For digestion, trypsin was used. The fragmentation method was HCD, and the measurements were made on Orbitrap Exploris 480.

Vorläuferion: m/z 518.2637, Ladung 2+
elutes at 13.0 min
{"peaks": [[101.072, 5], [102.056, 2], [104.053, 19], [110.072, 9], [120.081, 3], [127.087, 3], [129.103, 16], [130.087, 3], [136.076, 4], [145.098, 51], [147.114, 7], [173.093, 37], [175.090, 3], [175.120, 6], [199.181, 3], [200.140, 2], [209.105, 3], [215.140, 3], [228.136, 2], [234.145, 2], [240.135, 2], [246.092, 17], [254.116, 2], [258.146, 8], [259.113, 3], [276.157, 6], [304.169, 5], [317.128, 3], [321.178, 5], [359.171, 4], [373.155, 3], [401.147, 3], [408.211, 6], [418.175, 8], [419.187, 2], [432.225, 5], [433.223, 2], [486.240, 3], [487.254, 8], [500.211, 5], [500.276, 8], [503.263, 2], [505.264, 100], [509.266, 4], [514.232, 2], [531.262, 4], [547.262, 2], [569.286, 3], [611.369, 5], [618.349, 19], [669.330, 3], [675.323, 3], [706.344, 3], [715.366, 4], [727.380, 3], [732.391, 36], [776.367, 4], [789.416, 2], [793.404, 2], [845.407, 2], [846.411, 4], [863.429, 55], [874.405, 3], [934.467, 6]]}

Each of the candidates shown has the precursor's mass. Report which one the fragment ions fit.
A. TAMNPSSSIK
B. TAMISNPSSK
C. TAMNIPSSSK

C, i.e. TAMNIPSSSK.

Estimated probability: 99%
Peak labels:
ion	m/z
y1	147.11
y2	234.15
y3	321.18
y4	408.21
y5	505.26
y6	618.35
y7	732.39
y8	863.43
y9	934.47
b2	173.09
b4	418.18
b5	531.26
y1-18	129.10
y1-17	130.09
y5-18	487.25
y7-17	715.37
y8-17	846.41
b4-17	401.15
b5-17	514.23
a2	145.10
a5	503.26
int. NI-28	200.14
int. NI	228.14
int. MN	246.09
int. AMN	317.13
imm(M)	104.05